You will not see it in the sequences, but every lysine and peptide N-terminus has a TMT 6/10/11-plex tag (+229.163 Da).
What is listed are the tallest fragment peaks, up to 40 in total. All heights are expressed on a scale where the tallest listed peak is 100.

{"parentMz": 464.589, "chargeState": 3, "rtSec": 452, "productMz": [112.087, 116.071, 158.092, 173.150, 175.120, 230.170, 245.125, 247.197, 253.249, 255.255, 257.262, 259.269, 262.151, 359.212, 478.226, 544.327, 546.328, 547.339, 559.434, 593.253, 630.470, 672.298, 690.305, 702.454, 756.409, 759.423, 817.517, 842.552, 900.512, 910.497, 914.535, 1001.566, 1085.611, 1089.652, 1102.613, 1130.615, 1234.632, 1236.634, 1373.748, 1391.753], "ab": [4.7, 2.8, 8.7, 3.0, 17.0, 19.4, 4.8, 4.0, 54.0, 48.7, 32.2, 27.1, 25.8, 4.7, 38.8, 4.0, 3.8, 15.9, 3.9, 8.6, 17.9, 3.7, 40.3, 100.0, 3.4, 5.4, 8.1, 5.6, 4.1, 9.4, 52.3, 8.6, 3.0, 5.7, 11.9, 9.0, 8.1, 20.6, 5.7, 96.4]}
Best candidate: KDPN(+0.98)SESR (near certain, 99%)
Formula: C52[13C]8H100N14[15N]2O21
Theoretical neutral mass: 1390.7458 Da
Bond coverage: 6 of 7
Order not shown by the fragments: K1-D2
Fragment matches: 175.12 -> y1, 262.15 -> y2, 478.23 -> y4, 593.25 -> y5, 690.31 -> y6, 702.45 -> b2, 914.54 -> b4, 1001.57 -> b5, 1130.62 -> b6, 158.09 -> y1-NH3, 245.13 -> y2-NH3, 672.30 -> y6-H2O, 559.43 -> a1, 1102.61 -> a6, 1391.75 -> parent, 112.09 -> imm(R-NH3), 230.17 -> cleaved tag

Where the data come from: The analysed material came from Lathyrus oleraceus subsp. oleraceus. Sample details: material: seed protein isolate. The protein sample was treated with trypsin for digestion. Spectrometer: Q Exactive.